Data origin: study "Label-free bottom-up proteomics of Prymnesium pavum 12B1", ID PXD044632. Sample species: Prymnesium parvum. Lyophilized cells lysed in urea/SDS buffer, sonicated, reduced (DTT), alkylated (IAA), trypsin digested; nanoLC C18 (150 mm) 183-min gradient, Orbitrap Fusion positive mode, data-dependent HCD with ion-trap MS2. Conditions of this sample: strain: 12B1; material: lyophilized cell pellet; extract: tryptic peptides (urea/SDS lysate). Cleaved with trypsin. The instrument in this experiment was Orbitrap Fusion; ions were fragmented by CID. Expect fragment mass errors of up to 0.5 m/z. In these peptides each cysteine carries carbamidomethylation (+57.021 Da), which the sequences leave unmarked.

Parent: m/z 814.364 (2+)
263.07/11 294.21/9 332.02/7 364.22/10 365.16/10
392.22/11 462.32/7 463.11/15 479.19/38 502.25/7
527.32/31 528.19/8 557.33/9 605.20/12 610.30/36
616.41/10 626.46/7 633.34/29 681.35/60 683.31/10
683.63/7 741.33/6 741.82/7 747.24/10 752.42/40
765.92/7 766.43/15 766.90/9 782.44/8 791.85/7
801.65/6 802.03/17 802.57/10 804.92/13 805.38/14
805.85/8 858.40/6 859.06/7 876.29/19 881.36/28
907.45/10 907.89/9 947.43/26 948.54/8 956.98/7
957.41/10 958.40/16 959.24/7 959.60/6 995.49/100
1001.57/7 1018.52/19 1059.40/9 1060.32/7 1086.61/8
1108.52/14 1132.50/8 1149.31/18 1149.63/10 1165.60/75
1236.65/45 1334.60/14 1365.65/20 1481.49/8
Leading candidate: MMEAGLNEAAMNAFK [99%]
Molecular formula: C68H110N18O22S3
Theoretical neutral mass: 1626.7204 Da
Backbone bonds with an ion: 12 of 14
Species: Prymnesium parvum
Measured neutral mass: 1626.713 Da
Stretches of unproven order: F14-K15
Fragment assignments:
mz,ion
263.07,b2
294.21,y2
364.22,a3
365.16,y3
392.22,b3
462.32,y4-17
463.11,b4
479.19,y4
502.25,b5-18
605.20,a6
610.30,y5
633.34,b6
681.35,y6
683.31,y13(2+)
747.24,b7
752.42,y7
805.38,precursor-18(2+)
858.40,b8-18
876.29,b8
881.36,y8
947.43,b9
948.54,b9+i
995.49,y9
1001.57,b10-17
1018.52,b10
1108.52,y10
1132.50,b11-17
1149.63,b11
1165.60,y11
1236.65,y12
1334.60,b13
1365.65,y13